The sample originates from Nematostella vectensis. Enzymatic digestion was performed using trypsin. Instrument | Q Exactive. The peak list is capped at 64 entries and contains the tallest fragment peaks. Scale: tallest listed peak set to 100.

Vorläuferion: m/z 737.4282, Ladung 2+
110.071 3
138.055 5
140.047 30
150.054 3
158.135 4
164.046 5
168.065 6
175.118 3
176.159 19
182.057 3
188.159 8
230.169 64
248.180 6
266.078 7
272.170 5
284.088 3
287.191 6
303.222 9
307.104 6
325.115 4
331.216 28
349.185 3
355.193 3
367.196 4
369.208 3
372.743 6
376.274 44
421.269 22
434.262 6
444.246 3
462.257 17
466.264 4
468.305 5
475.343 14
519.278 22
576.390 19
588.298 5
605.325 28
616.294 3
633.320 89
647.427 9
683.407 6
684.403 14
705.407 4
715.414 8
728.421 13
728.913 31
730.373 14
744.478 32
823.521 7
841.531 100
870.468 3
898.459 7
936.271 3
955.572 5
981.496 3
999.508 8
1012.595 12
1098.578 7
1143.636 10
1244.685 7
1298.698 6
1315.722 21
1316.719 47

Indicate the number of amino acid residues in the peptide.
Peptide length = 10 residues.

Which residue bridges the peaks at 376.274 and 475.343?
The separation is 99.069, consistent with valine (V) at residue mass 99.068.

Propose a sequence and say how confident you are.
1. [TMT6plex]-TMGNPPATVK[TMT6plex] (prob. 99%)

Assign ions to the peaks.
841.531 = y6; 633.320 = b4; 230.169 = tag ion; 376.274 = y1; 744.478 = y5; 728.913 = p-NH3++; 605.325 = a4; 331.216 = b1; 519.278 = b3; 421.269 = y6++; 576.390 = y3; 462.257 = b2; 730.373 = b5; 475.343 = y2; 728.421 = p-H2O++; 1012.595 = y8; 1143.636 = y9; 303.222 = a1; 647.427 = y4; 999.508 = b8; 898.459 = b7; 1098.578 = b9; 823.521 = y6-H2O; 434.262 = a2; 372.743 = y5++; 955.572 = y7; 466.264 = PPATV internal; 367.196 = PPAT internal; 616.294 = b4-NH3; 870.468 = a7; 444.246 = b2-H2O; 981.496 = b8-H2O

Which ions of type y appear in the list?
y1, y2, y3, y4, y5, y6, y7, y8 and y9.